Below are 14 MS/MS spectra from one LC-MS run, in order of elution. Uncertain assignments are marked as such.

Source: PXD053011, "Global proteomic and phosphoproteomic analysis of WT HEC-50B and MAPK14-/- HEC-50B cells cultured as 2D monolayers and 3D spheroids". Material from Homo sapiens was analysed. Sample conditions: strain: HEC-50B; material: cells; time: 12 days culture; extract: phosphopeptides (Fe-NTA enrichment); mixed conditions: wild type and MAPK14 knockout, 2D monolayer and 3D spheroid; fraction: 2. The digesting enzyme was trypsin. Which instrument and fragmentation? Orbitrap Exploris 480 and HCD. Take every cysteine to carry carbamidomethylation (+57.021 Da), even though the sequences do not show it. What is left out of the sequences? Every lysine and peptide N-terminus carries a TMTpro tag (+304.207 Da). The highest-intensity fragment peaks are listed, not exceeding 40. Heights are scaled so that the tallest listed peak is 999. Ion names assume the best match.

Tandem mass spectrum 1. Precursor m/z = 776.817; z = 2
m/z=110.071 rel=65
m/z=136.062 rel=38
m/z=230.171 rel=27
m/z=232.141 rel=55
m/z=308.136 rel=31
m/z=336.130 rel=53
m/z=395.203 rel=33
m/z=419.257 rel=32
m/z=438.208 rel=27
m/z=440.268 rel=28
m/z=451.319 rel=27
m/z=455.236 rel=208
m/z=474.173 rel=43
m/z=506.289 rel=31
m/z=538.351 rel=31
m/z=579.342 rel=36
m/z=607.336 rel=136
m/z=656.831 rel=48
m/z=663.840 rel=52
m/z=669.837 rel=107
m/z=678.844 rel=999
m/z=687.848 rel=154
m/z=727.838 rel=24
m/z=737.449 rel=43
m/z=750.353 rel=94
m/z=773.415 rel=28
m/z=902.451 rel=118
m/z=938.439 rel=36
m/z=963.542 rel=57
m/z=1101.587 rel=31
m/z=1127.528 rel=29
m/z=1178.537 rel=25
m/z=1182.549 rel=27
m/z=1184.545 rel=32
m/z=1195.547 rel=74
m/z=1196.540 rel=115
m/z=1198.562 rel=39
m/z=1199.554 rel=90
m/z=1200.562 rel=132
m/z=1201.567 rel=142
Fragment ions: 455.236: y(5)-H3PO4, 607.336: b(3), 902.451: b(6)-H3PO4, 232.141: y(2), 579.342: a(3), 419.257: b(1), 506.289: b(2), 773.415: b(5)-H3PO4, 727.838: p-H3PO4++
Call: NSTPS(ph)EPGS(ph)GR (confidence 85%)
Bonds covered: 4 of 10
Organism: Homo sapiens
Order taken from the database: P4-S9, G10-R11

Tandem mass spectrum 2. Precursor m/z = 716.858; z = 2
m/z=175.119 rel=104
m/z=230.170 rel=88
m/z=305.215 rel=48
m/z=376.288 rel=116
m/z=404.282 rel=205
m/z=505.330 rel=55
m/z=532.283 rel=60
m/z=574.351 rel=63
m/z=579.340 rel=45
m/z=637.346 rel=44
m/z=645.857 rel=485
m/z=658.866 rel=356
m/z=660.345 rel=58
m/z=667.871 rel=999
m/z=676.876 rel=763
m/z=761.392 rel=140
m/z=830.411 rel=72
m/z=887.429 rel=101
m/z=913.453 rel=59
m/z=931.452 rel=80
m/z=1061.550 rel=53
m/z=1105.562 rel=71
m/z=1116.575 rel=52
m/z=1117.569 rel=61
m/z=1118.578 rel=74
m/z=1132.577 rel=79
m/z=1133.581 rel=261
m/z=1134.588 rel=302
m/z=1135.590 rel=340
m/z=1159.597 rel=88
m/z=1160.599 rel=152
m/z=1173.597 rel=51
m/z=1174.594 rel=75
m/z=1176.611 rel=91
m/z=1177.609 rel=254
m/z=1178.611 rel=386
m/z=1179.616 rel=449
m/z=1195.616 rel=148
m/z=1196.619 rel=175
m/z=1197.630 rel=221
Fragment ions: 667.871: p-H3PO4++, 404.282: b(1), 761.392: y(6), 376.288: a(1), 175.119: y(1), 931.452: y(8)-H3PO4, 830.411: y(7)-H3PO4, 574.351: b(3)-H3PO4, 532.283: y(4), 660.345: y(5), 505.330: b(2), 305.215: whole tag
Call: VTS(ph)TQQQTR (confidence 98%)
Bonds covered: 6 of 8
Organism: Homo sapiens
Order taken from the database: Q6-T8

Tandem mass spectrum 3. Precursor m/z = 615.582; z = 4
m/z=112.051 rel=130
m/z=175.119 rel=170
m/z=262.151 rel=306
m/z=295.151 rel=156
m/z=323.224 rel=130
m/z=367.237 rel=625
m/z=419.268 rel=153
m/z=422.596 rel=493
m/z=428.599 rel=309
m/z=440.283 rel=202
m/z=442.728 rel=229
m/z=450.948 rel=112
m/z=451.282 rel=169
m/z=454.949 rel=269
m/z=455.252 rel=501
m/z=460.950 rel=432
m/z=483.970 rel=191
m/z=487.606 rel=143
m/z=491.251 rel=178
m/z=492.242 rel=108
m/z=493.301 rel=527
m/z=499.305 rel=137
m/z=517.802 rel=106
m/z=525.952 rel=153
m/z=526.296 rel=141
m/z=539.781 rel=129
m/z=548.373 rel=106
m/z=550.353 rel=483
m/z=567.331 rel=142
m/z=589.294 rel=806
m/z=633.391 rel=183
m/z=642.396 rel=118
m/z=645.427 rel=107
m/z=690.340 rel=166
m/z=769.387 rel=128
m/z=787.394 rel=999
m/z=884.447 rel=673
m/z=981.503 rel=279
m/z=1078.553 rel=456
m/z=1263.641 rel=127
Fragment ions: 787.394: y(7), 589.294: y(5), 884.447: y(8), 550.353: b(4)-H3PO4++, 1078.553: y(10), 262.151: y(2), 981.503: y(9), 442.728: y(8)++, 491.251: y(9)++, 175.119: y(1), 690.340: y(6), 295.151: y(5)++, 539.781: y(10)++, 769.387: y(7)-H2O, 642.396: b(6)-H3PO4++, 492.242: y(4)
Call: RKHS(ph)PSPPPPTPTESR (confidence 98%)
Bonds covered: 9 of 15
Organism: Homo sapiens
Order taken from the database: R1-S6, T13-E14

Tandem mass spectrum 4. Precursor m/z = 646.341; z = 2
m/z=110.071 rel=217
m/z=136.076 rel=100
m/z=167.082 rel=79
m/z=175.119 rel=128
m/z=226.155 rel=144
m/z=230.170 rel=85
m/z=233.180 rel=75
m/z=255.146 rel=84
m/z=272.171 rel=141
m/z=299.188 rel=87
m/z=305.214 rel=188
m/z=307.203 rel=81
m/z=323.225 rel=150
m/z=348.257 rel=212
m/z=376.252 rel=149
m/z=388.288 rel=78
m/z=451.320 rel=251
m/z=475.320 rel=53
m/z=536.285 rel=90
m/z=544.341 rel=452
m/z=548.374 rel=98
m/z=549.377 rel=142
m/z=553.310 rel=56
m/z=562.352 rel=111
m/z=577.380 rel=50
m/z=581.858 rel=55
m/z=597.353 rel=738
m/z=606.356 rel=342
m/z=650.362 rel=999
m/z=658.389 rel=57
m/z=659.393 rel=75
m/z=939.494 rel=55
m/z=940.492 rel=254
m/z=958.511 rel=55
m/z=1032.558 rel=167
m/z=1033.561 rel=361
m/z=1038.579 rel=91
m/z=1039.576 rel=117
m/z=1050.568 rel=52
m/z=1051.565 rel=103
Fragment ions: 650.362: y(6), 597.353: p-H3PO4++, 544.341: b(3)-H3PO4, 348.257: a(1), 305.214: whole tag, 376.252: b(1), 272.171: y(2), 175.119: y(1), 536.285: y(5)-NH3, 255.146: y(2)-NH3, 553.310: y(5), 475.320: b(2)
Call: AVS(ph)PPPSPR (confidence 99%)
Bonds covered: 6 of 8
Organism: Homo sapiens
Order taken from the database: P5-S7

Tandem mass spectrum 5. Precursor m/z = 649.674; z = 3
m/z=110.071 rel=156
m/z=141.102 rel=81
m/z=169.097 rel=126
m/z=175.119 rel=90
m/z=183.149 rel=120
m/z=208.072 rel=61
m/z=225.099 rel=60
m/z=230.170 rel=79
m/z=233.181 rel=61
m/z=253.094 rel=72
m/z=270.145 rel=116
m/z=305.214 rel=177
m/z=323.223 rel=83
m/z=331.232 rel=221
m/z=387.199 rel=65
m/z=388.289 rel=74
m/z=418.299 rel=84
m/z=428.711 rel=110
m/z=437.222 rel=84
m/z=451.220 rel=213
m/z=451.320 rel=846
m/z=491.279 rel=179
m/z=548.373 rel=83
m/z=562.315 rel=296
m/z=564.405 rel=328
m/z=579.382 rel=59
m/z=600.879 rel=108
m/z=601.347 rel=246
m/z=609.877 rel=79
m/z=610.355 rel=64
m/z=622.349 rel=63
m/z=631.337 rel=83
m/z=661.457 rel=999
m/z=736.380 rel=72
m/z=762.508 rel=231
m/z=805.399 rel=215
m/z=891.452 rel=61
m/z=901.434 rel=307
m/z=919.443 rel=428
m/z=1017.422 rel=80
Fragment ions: 661.457: y(3), 451.320: y(1), 919.443: b(7)-H3PO4, 564.405: y(2), 562.315: b(3), 762.508: y(4), 331.232: y(3)++, 805.399: b(6)-H3PO4, 491.279: b(2), 305.214: whole tag, 169.097: int. PA, 270.145: int. PAT, 631.337: b(4)-H2O, 141.102: int. PA-CO, 1017.422: b(7), 736.380: b(5)
Call: GEASSS(ph)NPATPIK (confidence 80%) / GEAS(ph)SSNPATPIK (confidence 10%) / GEASS(ph)SNPATPIK (confidence 5%)
Organism: Homo sapiens

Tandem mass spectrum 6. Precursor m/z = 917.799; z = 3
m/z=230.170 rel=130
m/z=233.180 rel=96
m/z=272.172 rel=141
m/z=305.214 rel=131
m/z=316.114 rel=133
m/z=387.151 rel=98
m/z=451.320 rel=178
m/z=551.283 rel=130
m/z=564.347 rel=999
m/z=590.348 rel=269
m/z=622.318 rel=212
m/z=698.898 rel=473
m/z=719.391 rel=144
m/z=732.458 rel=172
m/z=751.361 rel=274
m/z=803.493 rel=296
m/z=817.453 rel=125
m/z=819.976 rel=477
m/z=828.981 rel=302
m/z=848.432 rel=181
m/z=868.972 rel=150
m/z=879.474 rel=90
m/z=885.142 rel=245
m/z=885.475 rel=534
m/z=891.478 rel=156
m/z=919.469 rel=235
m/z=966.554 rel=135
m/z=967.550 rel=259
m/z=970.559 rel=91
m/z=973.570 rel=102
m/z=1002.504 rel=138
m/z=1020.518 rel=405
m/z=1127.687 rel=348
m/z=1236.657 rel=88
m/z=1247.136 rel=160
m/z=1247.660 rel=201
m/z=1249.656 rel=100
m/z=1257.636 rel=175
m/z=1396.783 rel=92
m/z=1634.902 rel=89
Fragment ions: 564.347: y(8)++, 885.475: p-H3PO4+++ isotope, 698.898: y(11)++, 1020.518: b(7), 1127.687: y(8), 803.493: y(5), 590.348: b(3), 885.142: p-H3PO4+++, 919.469: b(6), 848.432: b(5), 451.320: y(1), 1257.636: b(10)-H3PO4, 891.478: a(6), 719.391: b(4), 1002.504: b(7)-H2O, 305.214: whole tag, 817.453: y(14)-H3PO4++, 1396.783: y(11)
Call: GLDEEATPGT(ph)PGDPARPPASK (confidence 90%)
Bonds covered: 9 of 20
Organism: Homo sapiens
Order taken from the database: G1-D3, P8-T10, P11-D13, P14-R16, P17-S20

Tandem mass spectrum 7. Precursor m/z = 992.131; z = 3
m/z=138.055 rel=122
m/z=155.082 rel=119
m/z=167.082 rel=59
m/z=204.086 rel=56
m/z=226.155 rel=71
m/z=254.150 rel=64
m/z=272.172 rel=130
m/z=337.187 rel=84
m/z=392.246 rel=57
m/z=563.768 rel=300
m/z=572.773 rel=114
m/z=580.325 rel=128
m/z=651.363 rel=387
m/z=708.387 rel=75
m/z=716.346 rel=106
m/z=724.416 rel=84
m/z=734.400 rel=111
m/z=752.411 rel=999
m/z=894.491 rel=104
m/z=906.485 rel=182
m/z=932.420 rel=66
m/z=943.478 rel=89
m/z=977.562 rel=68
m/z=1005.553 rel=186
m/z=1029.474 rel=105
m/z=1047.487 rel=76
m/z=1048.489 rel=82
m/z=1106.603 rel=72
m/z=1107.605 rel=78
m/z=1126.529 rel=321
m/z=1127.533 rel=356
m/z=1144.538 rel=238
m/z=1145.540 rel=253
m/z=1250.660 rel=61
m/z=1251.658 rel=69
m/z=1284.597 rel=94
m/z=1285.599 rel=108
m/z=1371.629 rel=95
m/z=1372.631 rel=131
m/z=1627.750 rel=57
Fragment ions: 752.411: b(5), 651.363: b(4), 1127.533: y(12)-H3PO4 isotope, 1126.529: y(12)-H3PO4, 563.768: y(12)-H3PO4++, 1005.553: b(8), 906.485: b(7), 1372.631: y(15)-H3PO4 isotope, 272.172: y(2), 580.325: b(3), 155.082: int. PG, 734.400: b(5)-H2O, 1285.599: y(14)-H3PO4 isotope, 716.346: y(8)-H3PO4, 1029.474: y(11)-H3PO4, 1371.629: y(15)-H3PO4, 1284.597: y(14)-H3PO4, 724.416: a(5), 1107.605: b(9) isotope, 1106.603: b(9), 1251.658: b(11) isotope, 977.562: a(8), 932.420: y(10)-H3PO4, 254.150: int. PGV, 1250.660: b(11), 392.246: b(1)
Call: SSTATPGVTSGPSASGTPPSEGGGGS(ph)FPR (confidence 45%) / SSTATPGVTSGPSASGT(ph)PPSEGGGGSFPR (confidence 40%) / SSTATPGVTSGPSASGTPPS(ph)EGGGGSFPR (confidence 5%)
Organism: Homo sapiens

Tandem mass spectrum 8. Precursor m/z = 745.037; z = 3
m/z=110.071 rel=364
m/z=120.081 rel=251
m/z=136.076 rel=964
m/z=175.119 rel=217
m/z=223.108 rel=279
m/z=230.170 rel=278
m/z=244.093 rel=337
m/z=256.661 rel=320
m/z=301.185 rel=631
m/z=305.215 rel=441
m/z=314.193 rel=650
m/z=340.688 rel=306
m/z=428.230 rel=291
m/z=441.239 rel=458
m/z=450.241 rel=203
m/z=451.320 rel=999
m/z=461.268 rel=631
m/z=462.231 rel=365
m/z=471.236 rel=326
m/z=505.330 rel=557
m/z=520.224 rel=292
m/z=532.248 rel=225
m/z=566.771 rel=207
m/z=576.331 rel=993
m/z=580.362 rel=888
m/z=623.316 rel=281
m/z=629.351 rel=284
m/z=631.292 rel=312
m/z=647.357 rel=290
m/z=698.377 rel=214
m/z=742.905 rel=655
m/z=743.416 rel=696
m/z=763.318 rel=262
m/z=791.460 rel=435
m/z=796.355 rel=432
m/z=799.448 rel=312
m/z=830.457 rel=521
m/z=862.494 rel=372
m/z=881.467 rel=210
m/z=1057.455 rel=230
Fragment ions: 451.320: y(1), 576.331: b(3)-H3PO4, 136.076: imm(Y), 580.362: y(2), 743.416: y(3), 830.457: y(4), 305.215: whole tag
Call: TTS(ph)PPEVSGYSYEK (confidence 75%) / TT(ph)SPPEVSGYSYEK (confidence 10%)
Organism: Homo sapiens

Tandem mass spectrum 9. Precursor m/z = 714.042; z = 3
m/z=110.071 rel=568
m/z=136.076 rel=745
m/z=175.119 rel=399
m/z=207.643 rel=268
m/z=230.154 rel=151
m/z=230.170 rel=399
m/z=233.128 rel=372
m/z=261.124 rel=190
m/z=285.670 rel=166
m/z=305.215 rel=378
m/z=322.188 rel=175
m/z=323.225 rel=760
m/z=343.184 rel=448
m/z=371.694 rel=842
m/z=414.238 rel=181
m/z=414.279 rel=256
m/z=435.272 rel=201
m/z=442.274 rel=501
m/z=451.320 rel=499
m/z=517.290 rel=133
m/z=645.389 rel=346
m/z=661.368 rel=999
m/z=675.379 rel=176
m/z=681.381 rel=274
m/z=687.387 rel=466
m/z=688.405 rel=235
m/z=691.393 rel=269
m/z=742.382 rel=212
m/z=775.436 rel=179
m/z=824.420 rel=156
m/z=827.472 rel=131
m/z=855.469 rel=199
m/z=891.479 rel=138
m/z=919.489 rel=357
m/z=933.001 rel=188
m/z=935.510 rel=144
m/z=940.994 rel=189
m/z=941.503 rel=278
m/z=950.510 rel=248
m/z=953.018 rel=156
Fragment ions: 371.694: y(8)++, 442.274: y(4), 343.184: y(7)++, 175.119: y(1), 305.215: whole tag, 742.382: y(8), 855.469: y(9), 824.420: y(18)++
Call: MGPLQGDGGPALGGADVAPR (confidence 90%)
Bonds covered: 6 of 19
Organism: Homo sapiens
Order taken from the database: M1-G2, P3-A11, G14-D16, V17-P19

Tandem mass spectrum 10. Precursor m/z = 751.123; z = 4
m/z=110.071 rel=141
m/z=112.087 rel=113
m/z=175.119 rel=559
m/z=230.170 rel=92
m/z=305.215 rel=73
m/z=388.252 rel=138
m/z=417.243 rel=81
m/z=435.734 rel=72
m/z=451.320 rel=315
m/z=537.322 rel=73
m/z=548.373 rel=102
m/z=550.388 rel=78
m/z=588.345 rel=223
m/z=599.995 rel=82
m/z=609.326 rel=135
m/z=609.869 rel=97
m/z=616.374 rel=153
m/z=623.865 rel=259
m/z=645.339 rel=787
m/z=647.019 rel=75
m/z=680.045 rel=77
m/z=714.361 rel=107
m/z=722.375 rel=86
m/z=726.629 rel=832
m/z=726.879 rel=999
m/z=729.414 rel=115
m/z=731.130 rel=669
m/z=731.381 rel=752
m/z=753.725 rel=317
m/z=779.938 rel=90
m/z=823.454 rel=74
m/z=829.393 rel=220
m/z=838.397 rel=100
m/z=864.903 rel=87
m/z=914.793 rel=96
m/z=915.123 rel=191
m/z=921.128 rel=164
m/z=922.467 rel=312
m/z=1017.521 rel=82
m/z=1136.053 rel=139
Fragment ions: 726.879: p-H3PO4++++ isotope, 726.629: p-H3PO4++++, 645.339: y(5), 175.119: y(1), 623.865: b(9)++, 588.345: b(8)++, 829.393: y(15)-H3PO4++, 616.374: b(3)-NH3, 1136.053: y(21)-H3PO4++, 729.414: b(12)++, 112.087: imm(R-NH3), 714.361: y(6)-H3PO4, 779.938: b(13)++, 864.903: y(16)-H3PO4++, 1017.521: b(17)++, 417.243: y(3), 823.454: b(14)++, 305.215: whole tag, 435.734: y(7)-H3PO4++
Call: TARPFGIQAPGGTSQMERS(ph)PMLER (confidence 90%)
Bonds covered: 9 of 23
Organism: Homo sapiens
Order taken from the database: T1-Q8, P10-G12, Q15-E17, R18-S19, P20-M21, L22-E23

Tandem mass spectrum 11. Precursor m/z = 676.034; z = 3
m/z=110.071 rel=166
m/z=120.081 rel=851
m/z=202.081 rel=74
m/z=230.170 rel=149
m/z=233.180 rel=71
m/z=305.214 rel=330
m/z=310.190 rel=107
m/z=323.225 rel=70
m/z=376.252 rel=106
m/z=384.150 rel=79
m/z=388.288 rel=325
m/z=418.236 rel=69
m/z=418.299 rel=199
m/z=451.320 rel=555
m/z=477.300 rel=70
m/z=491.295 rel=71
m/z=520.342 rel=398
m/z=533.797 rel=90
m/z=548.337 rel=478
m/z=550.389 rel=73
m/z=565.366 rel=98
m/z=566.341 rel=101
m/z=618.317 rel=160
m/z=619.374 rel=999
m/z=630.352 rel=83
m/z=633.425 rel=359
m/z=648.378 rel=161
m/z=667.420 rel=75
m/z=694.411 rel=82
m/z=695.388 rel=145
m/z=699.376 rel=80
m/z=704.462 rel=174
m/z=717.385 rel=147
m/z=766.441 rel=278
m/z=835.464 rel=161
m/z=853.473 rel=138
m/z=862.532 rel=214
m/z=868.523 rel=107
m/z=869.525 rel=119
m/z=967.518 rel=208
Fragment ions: 619.374: b(4), 120.081: imm(F), 451.320: y(1), 548.337: b(3), 520.342: a(3), 633.425: y(3)-H3PO4, 305.214: whole tag, 766.441: b(5), 862.532: y(6)-H3PO4, 967.518: b(7), 704.462: y(4)-H3PO4, 835.464: b(6)-H2O, 618.317: y(2), 853.473: b(6), 376.252: b(1), 202.081: int. SN, 477.300: b(2)
Call: ATAAFSNVGTAIS(ph)K (confidence 99%)
Bonds covered: 9 of 13
Organism: Homo sapiens
Order taken from the database: V8-I12

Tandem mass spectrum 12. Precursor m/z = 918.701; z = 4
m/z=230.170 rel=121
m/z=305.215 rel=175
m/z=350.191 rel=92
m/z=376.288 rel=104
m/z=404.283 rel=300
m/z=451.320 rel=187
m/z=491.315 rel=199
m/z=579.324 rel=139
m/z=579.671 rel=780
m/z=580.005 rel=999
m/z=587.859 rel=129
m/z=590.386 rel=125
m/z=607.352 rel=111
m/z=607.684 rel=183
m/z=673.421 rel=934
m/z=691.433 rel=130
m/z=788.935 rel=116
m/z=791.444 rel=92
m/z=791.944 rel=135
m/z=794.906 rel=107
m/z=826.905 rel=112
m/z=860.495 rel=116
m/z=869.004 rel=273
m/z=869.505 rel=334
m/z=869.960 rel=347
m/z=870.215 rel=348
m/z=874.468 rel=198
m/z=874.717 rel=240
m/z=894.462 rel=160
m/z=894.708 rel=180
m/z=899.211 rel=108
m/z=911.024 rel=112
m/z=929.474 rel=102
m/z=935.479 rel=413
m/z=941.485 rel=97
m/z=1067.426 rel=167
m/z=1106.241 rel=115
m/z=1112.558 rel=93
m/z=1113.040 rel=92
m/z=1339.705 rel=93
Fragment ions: 580.005: y(12)+++ isotope, 673.421: b(4)-H2O, 579.671: y(12)+++, 869.505: y(12)++ isotope, 404.283: b(1), 869.004: y(12)++, 491.315: b(2), 451.320: y(1), 305.215: whole tag, 579.324: int. PDRLP, 691.433: b(4), 587.859: y(7)++, 590.386: b(3), 860.495: y(12)-NH3++, 376.288: a(1), 791.444: y(4)-NH3
Call: VSVTPPEES(ph)QNSDT(ph)PPRPDRLPLDEK (confidence 35%) / VSVTPPEESQNS(ph)DT(ph)PPRPDRLPLDEK (confidence 25%) / VSVTPPEES(ph)QNS(ph)DTPPRPDRLPLDEK (confidence 15%) / VSVT(ph)PPEESQNSDT(ph)PPRPDRLPLDEK (confidence 5%)

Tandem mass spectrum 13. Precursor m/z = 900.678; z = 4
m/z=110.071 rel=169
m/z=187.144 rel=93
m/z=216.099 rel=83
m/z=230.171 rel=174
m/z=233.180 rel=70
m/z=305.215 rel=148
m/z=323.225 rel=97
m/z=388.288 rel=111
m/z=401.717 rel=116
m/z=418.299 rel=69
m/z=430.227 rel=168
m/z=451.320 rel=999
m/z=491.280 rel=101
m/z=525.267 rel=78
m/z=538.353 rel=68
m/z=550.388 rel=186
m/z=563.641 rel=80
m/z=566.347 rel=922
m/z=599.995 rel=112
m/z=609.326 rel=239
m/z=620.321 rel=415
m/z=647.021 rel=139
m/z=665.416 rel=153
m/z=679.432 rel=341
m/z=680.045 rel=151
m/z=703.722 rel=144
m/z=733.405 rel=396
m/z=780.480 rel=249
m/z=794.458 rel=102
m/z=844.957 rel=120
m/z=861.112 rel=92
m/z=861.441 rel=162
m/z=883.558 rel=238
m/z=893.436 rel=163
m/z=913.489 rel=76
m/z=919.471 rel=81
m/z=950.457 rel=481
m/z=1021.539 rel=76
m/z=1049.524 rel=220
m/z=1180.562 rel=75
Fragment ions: 451.320: y(1), 566.347: y(2), 950.457: b(6), 620.321: b(3), 733.405: b(4), 679.432: y(3), 780.480: y(4), 1049.524: b(7), 430.227: int. SQTL, 893.436: b(5), 861.441: y(12)-H2O++, 305.215: whole tag, 491.280: b(2), 216.099: int. SQ, 1180.562: b(8)
Call: GEELCGVMTISDS(ph)PREQDSESQTLDK (confidence 40%) / GEELCGVMTISDSPREQDSES(ph)QTLDK (confidence 15%) / GEELCGVMTISDSPREQDS(ph)ESQTLDK (confidence 15%) / GEELCGVMTIS(ph)DSPREQDSESQTLDK (confidence 15%)
Organism: Homo sapiens

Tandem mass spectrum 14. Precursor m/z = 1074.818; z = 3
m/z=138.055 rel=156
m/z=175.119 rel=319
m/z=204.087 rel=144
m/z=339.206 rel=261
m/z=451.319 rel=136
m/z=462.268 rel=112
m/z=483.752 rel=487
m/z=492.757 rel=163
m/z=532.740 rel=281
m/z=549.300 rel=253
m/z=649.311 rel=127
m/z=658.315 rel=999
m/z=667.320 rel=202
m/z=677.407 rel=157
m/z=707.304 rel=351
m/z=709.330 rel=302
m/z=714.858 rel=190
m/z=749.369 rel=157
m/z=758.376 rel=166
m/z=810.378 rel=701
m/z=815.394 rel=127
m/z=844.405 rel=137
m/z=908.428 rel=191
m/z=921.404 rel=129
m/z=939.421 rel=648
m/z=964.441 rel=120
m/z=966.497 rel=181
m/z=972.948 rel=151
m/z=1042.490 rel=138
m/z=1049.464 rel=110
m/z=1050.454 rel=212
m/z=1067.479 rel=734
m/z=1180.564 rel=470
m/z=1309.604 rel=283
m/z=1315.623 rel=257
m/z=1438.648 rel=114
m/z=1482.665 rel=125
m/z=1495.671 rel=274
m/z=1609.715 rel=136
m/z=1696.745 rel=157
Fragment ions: 658.315: b(9)-H3PO4++, 1067.479: y(9), 810.378: y(7), 939.421: y(8), 483.752: b(6)-H3PO4++, 1180.564: y(10), 707.304: b(9)++, 175.119: y(1), 709.330: y(6), 1309.604: y(11), 532.740: b(6)++, 1495.671: y(13), 339.206: b(3)-H3PO4++, 1315.623: b(9)-H3PO4, 549.300: y(5), 1050.454: y(9)-NH3, 908.428: b(14)-H3PO4++, 714.858: b(10)-H3PO4++, 966.497: b(6)-H3PO4, 758.376: b(11)-H3PO4++, 1696.745: y(15), 677.407: b(3)-H3PO4, 972.948: b(15)-H3PO4++, 844.405: b(4)-H2O, 1609.715: y(14), 921.404: y(8)-H2O, 815.394: b(12)-H3PO4++, 1438.648: y(12), 462.268: y(4), 1049.464: y(9)-H2O
Call: RFS(ph)SSDFSDLSNGEELQETCSSSLR (confidence 90%)
Bonds covered: 15 of 24
Organism: Homo sapiens
Order taken from the database: R1-D6, F7-D9, S22-L24